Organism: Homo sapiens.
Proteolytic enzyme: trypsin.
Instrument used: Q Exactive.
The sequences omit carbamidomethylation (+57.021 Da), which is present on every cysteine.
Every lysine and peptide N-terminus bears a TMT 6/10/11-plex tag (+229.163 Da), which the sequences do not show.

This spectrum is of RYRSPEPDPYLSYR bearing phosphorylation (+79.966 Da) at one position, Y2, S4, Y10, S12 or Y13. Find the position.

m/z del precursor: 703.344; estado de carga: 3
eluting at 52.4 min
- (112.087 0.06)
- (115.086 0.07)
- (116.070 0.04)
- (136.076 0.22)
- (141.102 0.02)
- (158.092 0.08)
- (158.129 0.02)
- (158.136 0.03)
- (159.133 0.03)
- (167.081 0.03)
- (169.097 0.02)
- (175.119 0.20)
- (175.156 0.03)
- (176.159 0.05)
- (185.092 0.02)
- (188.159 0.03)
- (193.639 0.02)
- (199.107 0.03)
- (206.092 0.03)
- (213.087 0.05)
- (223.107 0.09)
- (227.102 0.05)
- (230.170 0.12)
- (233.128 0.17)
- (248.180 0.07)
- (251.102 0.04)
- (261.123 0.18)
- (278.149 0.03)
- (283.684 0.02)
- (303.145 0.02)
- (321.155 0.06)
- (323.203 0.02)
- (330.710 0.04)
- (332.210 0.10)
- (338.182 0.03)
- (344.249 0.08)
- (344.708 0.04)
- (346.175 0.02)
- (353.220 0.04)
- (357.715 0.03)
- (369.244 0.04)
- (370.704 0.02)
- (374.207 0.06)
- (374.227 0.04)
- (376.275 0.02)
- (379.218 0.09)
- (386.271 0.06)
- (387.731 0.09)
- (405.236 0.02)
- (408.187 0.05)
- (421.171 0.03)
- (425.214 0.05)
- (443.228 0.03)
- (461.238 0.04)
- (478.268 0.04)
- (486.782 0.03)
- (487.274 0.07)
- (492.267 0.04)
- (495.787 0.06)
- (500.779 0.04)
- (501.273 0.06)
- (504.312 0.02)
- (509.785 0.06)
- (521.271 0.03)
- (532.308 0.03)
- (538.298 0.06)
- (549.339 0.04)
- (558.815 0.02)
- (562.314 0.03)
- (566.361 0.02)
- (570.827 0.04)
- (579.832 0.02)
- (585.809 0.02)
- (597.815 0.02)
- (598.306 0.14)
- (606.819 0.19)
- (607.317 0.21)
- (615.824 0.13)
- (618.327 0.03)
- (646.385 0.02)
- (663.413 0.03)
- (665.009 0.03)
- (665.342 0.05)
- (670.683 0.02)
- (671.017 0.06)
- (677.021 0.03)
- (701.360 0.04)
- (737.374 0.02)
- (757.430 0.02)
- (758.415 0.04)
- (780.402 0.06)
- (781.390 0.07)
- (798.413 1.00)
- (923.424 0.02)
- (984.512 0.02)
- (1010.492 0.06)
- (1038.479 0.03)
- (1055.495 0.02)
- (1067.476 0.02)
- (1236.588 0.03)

What is seen for b(3)++ at 353.220 and b(2) at 549.339 fits S4 and does not fit Y2. Ion(s) y(5) at 701.360, y(6) at 798.413 and y(8) at 1010.492: match for S4, no match for Y10. Judged by y(4) at 538.298, y(6) at 798.413 and y(8) at 1010.492, the fit is to S4 and not to S12. So it is S4: RYRS[Phospho]PEPDPYLSYR.

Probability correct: 0.99
Identified fragments: 175.119 -> y(1) +R | 338.182 -> y(2) +Y | 425.214 -> y(3) +S | 538.298 -> y(4) +L | 701.360 -> y(5) +Y | 798.413 -> y(6) +P | 1010.492 -> y(8) +PD | 1236.588 -> y(10) +PE | 386.271 -> b(1) +R | 193.639 -> b(1)++ | 549.339 -> b(2) +Y | 353.220 -> b(3)++ +R | 158.092 -> y(1)-NH3 | 321.155 -> y(2)-NH3 | 408.187 -> y(3)-NH3 | 521.271 -> y(4)-NH3 | 780.402 -> y(6)-H2O | 781.390 -> y(6)-NH3 | 532.308 -> b(2)-NH3 | 344.708 -> b(3)-NH3++ | 387.731 -> b(4)-H3PO4++ | 500.779 -> b(6)-H3PO4++ | 606.819 -> b(8)-H3PO4++ | 670.683 -> parent-H3PO4+++ | 185.092 -> int PD-CO | 199.107 -> int PE-CO | 213.087 -> int PD | 223.107 -> int SY-CO | 227.102 -> int PE | 233.128 -> int PY-CO | 251.102 -> int SY | 261.123 -> int PY | 374.207 -> int PYL | 461.238 -> int PYLS | 112.087 -> imm R-NH3 | 136.076 -> imm Y | 230.170 -> tag ion | 607.317 -> b(8)-H3PO4++ iso1